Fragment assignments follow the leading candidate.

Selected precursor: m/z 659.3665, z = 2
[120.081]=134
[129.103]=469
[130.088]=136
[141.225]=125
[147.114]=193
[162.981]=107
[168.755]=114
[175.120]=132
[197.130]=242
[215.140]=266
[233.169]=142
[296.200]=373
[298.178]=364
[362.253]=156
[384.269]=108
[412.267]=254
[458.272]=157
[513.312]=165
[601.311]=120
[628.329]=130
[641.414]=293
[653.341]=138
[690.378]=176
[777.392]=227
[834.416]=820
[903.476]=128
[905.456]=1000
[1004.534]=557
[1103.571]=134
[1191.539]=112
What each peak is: {"y(1)": 175.120, "b(2)-H2O": 197.130, "b(2)": 215.140, "b(3)-H2O": 296.200, "y(4)": 458.272, "y(7)": 777.392, "y(8)": 834.416, "y(9)": 905.456, "y(10)": 1004.534, "y(11)": 1103.571}
Candidates: {"LTVVAGSTMPVSR": "99%"}
Elemental formula: C56H100N16O18S
Calculated monoisotopic mass: 1316.7122 Da
Precursor mass error: +4.7 ppm
Share of listed intensity explained: 52%
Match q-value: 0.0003
Neutral mass: 1316.718 Da
Order taken from the database: L1-T2, S7-M9, P10-S12

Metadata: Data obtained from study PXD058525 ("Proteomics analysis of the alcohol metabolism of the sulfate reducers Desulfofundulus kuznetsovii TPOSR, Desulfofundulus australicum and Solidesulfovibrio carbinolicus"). Sample details: material: cells; genotype: wild type; treatment: electron donor: methanol; dose: 20 mM; medium: sulfate basal medium with cobalt and vitamin B12; time: mid-exponential phase. Peptides were produced with trypsin as the protease. Fragment spectra were generated by HCD and measured on Orbitrap Exploris 480.